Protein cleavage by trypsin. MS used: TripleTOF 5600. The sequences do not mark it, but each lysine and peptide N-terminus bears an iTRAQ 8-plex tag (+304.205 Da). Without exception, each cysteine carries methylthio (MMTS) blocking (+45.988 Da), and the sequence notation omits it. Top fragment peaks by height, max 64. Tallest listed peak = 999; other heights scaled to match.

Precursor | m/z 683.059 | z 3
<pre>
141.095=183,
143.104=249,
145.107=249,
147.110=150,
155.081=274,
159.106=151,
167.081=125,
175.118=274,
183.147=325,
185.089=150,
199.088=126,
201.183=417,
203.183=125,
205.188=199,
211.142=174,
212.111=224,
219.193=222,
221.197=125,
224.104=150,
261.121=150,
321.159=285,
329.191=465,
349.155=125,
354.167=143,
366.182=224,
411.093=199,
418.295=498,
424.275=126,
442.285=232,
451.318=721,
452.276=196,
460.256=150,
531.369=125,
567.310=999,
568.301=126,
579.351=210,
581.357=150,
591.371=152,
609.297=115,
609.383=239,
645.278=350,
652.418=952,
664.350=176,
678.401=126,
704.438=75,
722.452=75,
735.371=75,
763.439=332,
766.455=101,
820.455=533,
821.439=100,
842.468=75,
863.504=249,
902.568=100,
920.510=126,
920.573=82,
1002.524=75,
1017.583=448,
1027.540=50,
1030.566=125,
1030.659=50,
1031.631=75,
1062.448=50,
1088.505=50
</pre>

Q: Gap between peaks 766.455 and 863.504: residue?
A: The peaks are 97.049 apart, matching proline (P) with residue mass 97.053.

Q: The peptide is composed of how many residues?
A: The peptide is 17 residues long.

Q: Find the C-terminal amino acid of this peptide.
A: It is arginine (R).

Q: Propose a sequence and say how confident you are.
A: FDPVGPLPGPNPILPGR
Confidence in the match: 0.99

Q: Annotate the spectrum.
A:
  567.310 b2
  652.418 y6
  820.455 b5
  329.191 y3
  1017.583 y10
  763.439 b4
  175.118 y1
  863.504 y8
  442.285 y4
  452.276 b1
  664.350 b3
  766.455 y7

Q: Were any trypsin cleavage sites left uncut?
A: No, none.

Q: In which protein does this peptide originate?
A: F-box only protein 7 (FBXO7, Q9Y3I1), residues 482 to 498.

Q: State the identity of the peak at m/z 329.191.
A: m/z 329.191 represents y3, namely the last 3 residues (PGR), charge 1+.

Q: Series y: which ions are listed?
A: y1, y3, y4, y6, y7, y8 and y10.